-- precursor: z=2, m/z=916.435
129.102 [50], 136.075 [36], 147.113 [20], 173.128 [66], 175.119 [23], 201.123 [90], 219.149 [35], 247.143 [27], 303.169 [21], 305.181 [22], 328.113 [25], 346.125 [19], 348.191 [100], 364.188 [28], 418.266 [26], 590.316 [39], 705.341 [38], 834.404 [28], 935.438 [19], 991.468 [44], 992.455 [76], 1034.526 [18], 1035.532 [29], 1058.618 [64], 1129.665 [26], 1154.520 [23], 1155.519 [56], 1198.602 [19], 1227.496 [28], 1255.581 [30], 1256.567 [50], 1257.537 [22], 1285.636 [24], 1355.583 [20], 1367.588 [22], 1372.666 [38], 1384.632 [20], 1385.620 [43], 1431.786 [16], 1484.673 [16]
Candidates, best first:
1) TVYLKEDFSGDWESR: 65%
Precursor neutral mass: 1830.855 Da
Explained peaks:
| m/z | ion |
|---|---|
| 136.075 | Y immonium |
| 173.128 | a2 |
| 175.119 | y1 |
| 201.123 | b2 |
| 364.188 | b3 |
| 1227.496 | y10 |
| 1255.581 | b11 |
| 1355.583 | y11 |

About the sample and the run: Experimental condition: method: Q Exactive HF. The digesting enzyme was trypsin. Fragmented by HCD.